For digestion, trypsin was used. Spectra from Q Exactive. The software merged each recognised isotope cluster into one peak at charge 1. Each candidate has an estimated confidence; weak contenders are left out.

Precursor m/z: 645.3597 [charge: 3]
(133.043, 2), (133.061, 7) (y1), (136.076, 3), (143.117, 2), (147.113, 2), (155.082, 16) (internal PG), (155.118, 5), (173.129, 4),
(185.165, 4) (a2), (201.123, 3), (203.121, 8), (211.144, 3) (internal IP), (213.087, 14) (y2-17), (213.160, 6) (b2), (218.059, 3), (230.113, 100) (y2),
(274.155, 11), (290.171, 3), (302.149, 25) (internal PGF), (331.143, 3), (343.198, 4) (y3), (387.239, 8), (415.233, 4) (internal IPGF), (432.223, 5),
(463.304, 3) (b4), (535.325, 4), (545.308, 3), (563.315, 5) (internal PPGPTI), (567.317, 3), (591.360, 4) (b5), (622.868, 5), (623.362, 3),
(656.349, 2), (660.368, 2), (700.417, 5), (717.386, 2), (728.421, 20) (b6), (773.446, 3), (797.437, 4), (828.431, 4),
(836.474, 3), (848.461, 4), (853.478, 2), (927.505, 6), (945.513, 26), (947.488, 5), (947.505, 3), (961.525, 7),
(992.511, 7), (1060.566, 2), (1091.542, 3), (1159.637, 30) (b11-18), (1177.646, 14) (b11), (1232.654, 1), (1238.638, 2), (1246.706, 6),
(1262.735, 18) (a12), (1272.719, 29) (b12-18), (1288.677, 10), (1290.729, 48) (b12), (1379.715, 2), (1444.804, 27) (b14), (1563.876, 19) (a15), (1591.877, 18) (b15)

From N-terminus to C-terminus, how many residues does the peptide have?
Residues: 18.

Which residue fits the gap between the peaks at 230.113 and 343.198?
Gap 113.085: leucine or isoleucine (L/I), residue mass 113.084.

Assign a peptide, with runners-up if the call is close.
VILHQHPPGPTIPGFLPN, confident

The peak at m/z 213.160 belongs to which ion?
Ion: b2. m/z: 213.160. Corresponds to the first 2 residues (VI), charge 1+.

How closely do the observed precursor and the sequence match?
The m/z calculates to 645.3597, so the error is -0.1 ppm.

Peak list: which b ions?
b2, b4, b5, b6, b11, b12, b14 and b15.

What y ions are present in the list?
y1, y2 and y3.